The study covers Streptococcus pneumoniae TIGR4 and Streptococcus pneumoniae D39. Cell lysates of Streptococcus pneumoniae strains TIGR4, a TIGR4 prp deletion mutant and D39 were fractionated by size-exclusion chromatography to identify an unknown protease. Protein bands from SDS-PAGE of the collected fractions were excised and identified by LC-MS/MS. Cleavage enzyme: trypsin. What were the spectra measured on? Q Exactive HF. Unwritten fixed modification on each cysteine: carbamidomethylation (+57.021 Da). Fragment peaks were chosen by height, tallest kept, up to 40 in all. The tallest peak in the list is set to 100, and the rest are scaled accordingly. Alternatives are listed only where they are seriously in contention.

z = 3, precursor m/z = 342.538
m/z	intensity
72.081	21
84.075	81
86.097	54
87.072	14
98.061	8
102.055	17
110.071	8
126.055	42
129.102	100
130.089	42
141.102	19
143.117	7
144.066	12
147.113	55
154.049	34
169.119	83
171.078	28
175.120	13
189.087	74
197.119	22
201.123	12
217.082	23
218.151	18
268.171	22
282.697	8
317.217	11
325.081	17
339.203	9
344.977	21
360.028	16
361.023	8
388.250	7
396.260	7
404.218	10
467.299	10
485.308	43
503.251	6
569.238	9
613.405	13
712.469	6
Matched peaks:
ion	m/z
immonium V	72.081
immonium E	102.055
y1-H2O	129.102
y1	147.113
a2	189.087
y2-NH3	201.123
b2	217.082
y2	218.151
y3	317.217
PAVA internal	339.203
y4	388.250
VKPA internal	396.260
y5	485.308
y6	613.405
y7	712.469
Suggested sequence: SEPVKPAVAK
Estimated confidence: secure
Theoretical neutral mass: 1024.5917 Da
Share of listed intensity explained: 41%
Taxon: Streptococcus pneumoniae
Observed mass: 1024.592 Da
Order not fixed by the main ion series: S1-E2